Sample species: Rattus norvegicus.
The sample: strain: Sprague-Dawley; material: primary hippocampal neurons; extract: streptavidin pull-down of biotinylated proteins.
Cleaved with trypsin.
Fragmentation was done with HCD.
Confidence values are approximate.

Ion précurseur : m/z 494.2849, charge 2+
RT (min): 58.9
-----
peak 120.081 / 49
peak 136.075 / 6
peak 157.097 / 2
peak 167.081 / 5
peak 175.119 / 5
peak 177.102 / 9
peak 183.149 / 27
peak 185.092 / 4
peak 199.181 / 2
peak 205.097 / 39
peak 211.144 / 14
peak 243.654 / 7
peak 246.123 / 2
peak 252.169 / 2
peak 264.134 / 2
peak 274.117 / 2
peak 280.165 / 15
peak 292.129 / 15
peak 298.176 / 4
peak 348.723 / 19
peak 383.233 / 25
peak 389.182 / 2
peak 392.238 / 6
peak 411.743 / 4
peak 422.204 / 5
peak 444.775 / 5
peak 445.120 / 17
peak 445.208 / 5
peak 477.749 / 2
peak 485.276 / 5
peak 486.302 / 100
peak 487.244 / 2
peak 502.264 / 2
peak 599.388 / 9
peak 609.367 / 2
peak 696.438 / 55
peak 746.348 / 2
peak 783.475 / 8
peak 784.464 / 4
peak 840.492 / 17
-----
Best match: FGSPIPTLR
Reliability: secure
Modified residues: none
Formula: C46H74N12O12
Precursor error: +0.3 ppm
Share of listed intensity explained: 89%
Protein match: Neurofascin (Nfasc, P97685)
Neutral mass: 986.555 Da
Peptide ends: one end was not made by the enzyme
Residues whose order the peaks leave open: P6-L8
Peak identities: 486.302 (y4), 696.438 (y6), 120.081 (imm(F)), 205.097 (b2), 183.149 (int PI-CO), 383.233 (y7-H2O^2+), 348.723 (y6^2+), 840.492 (y8), 280.165 (int SPI-H2O), 292.129 (b3), 211.144 (int PI), 599.388 (y5), 177.102 (a2), 783.475 (y7), 243.654 (y4^2+), 392.238 (y7^2+), 485.276 (parent-H2O^2+), 175.119 (y1), 167.081 (int SP-H2O), 411.743 (y8-H2O^2+), 185.092 (int SP), 298.176 (int SPI), 157.097 (int SP-CO), 264.134 (a3), 274.117 (b3-H2O), 389.182 (b4), 502.264 (b5)